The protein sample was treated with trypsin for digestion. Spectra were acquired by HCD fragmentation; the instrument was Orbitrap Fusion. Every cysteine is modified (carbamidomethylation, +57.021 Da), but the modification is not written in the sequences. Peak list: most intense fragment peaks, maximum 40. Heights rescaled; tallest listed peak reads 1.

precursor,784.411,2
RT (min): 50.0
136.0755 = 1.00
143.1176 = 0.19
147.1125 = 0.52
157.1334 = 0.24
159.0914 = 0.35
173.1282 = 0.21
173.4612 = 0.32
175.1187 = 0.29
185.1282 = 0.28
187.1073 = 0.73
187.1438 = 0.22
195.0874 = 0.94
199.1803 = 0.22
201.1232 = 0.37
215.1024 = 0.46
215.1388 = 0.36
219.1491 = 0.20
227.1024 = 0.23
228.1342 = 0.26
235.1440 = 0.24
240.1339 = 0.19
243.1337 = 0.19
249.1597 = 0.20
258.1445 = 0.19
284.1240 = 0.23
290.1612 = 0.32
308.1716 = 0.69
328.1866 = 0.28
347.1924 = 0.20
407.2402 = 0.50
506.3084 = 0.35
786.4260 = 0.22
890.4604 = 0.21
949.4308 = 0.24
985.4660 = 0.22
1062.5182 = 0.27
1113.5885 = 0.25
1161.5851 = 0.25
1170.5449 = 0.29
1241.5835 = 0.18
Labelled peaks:
| m/z | ion |
|---|---|
| 147.1125 | y1 +K |
| 347.1924 | y3 +AE |
| 949.4308 | y9 |
| 1062.5182 | y10 +L |
| 1161.5851 | y11 +V |
| 195.0874 | b2 +HG |
| 308.1716 | b3 +I |
| 407.2402 | b4 +V |
| 506.3084 | b5 +V |
| 258.1445 | y2-H2O |
| 290.1612 | b3-H2O |
Interpretation: HGIVVLAEGVMDAEK
ID confidence: 0.99
Elemental formula: C68H114N18O22S
Share of listed intensity explained: 34%
Neutral mass: 1566.807 Da
Probable second peptide in the scan: DVLAGQSEFAFQEK [z=2] - b2 215.1024, b3 328.1866, y8 985.4660, y10 1170.5449, y11 1241.5835